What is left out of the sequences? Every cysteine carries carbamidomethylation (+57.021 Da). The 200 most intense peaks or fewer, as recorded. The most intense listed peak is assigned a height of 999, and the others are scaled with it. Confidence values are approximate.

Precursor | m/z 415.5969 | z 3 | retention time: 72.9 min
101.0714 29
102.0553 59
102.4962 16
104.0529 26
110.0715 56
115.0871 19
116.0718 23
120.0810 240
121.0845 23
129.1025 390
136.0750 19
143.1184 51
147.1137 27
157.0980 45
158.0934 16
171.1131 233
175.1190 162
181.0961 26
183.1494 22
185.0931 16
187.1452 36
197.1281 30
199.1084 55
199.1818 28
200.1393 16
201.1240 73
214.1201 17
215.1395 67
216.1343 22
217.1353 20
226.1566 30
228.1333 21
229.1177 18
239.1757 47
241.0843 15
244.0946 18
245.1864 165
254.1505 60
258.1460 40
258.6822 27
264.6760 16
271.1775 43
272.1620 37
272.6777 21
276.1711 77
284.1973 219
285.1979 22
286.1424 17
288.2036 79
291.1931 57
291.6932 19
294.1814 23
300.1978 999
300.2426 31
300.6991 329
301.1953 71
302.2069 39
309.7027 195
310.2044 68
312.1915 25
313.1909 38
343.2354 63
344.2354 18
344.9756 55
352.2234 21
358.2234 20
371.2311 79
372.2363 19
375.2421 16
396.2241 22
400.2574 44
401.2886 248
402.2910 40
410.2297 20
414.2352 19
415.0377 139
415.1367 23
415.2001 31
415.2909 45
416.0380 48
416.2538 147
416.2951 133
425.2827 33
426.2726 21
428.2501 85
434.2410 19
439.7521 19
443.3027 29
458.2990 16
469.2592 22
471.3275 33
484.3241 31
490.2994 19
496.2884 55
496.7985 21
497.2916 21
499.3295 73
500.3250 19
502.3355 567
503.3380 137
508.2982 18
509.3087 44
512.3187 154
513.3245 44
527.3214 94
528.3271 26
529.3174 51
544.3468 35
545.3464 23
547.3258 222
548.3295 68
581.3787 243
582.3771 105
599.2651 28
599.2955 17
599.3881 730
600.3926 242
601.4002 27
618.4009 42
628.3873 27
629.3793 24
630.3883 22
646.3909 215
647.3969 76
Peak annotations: y1 +R (175.1190), y2 +I (288.2036), y3 +L (401.2886), y4 +T (502.3355), y5 +P (599.3881), y5^2 (300.1978), b2 +FK (276.1711), b4 +LT (490.2994), b5 +G (547.3258), b6 +V (646.3909), y1-NH3 (158.0934), y2-NH3 (271.1775), y4-H2O (484.3241), y5-H2O (581.3787), y5-H2O^2 (291.1931), b5-H2O (529.3174), b6-H2O (628.3873), b10-NH3^2 (527.3214), a6 (618.4009), internal-GV-CO (129.1025), internal-GV (157.0980), internal-PT-CO (171.1131), internal-PT-H2O (181.0961), internal-LT-CO (187.1452), internal-VP (197.1281), internal-PT (199.1084), internal-LT (215.1395), internal-GVP (254.1505), internal-TGV (258.1460), internal-LTG (272.1620), internal-PTL-H2O (294.1814), internal-PTL (312.1915), internal-KLT (343.2354), internal-LTGV (371.2311), internal-KLTG (400.2574), immonium F (120.0810), immonium F 13C (121.0845), y5-H2O^2 13C (291.6932), y5^2 13C (300.6991), internal-KLT 13C (344.2354), internal-LTGV 13C (372.2363), y3 13C (402.2910), y4 13C (503.3380), b5 13C (548.3295), y5-H2O 13C (582.3771), y5 13C (600.3926), y5 13C2 (601.4002), b6 13C (647.3969)
Best candidate: FKLTGVPTLIR (confidence 99%)
Formula: C59H101N15O14; Theoretical neutral mass: 1243.7652 Da; Mass error: +2.9 ppm; Share of listed intensity explained: 67%; Backbone bonds with an ion: 8 of 10; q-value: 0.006; Measured neutral mass: 1243.769 Da; Residues the ladder does not order: F1-K2, L3-T4

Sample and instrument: Conditions of this sample: material: tempeh; extract: SDS lysate, S-Trap tryptic peptides. Digestion of the proteins employed trypsin. Mass spectrometer Orbitrap Exploris 480, fragmentation HCD.